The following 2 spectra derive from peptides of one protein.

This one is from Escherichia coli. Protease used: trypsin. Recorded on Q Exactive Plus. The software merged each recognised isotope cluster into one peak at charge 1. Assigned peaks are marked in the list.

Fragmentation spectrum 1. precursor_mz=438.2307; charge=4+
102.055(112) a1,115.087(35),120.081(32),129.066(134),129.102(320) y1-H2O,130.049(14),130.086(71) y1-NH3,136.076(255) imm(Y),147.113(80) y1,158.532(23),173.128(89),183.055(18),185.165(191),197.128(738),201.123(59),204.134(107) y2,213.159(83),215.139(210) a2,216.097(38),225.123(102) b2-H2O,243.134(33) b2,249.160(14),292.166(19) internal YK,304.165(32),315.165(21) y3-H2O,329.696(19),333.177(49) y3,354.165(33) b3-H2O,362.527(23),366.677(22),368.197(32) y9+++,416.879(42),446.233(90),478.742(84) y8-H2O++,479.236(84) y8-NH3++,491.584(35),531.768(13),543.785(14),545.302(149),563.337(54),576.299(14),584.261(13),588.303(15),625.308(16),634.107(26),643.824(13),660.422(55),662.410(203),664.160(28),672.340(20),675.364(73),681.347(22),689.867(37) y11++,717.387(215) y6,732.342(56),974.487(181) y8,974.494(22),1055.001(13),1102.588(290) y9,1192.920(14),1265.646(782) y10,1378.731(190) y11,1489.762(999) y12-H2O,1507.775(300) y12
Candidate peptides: {"EIEIYKQELRDEGK": "very high"}

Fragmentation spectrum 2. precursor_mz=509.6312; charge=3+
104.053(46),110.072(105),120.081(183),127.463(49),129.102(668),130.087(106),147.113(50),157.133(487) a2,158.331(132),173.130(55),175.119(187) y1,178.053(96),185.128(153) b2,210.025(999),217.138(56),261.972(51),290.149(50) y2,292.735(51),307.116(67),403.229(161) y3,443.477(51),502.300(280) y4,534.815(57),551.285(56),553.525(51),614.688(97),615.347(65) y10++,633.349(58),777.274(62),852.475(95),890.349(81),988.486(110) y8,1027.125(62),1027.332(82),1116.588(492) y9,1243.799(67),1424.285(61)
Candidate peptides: {"ALLLKEDEIVIDR": "very high"}

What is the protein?
Phosphoenolpyruvate-protein phosphotransferase (ptsI, P08839).

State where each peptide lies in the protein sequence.
ALLLKEDEIVIDR (16-28), EIEIYKQELRDEGK (405-418).

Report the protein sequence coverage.
The covered part amounts to 27 of 575 residues (5%).